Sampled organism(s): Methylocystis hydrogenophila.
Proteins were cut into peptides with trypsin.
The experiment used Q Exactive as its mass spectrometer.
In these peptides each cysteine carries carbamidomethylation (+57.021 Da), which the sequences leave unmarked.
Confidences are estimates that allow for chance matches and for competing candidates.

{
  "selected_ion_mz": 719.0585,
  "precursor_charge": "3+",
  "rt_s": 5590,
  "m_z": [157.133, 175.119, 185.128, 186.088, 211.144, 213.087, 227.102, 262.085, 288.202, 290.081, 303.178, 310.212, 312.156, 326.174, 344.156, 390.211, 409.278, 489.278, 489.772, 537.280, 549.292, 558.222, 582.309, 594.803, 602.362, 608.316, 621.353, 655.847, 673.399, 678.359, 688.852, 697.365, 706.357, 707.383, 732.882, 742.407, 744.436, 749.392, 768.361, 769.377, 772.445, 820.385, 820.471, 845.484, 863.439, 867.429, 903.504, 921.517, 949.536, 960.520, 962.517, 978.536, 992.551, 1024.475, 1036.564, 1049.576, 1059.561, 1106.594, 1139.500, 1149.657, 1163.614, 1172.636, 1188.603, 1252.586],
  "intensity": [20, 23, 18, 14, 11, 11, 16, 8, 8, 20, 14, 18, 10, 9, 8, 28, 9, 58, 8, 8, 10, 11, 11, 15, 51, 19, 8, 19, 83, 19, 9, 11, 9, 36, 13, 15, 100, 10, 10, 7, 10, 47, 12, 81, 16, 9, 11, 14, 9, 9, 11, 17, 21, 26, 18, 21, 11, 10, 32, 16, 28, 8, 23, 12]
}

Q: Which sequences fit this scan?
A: ANLTHAVLTGANFTAAVVTGAR 99%

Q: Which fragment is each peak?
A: y1 at 175.119; b2 at 186.088; y3 at 303.178; TGAN internal at 344.156; b10 2+ at 489.772; b5 at 537.280; b12 2+ at 582.309; y6 at 602.362; b6 at 608.316; b13 2+ at 655.847; y7 at 673.399; b14-H2O 2+ at 697.365; b7 at 707.383; b15-H2O 2+ at 732.882; y8 at 744.436; b8 at 820.471; y9 at 845.484; b9-H2O at 903.504; b9 at 921.517; b10-H2O at 960.520; b10 at 978.536; y10 at 992.551; b11 at 1049.576; y11 at 1106.594; b12 at 1163.614

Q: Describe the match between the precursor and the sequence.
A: Since the calculated m/z is 719.0588, the error works out to -0.4 ppm.

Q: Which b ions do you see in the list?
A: b2, b5, b6, b7, b8, b9, b10, b11, b12 and b13.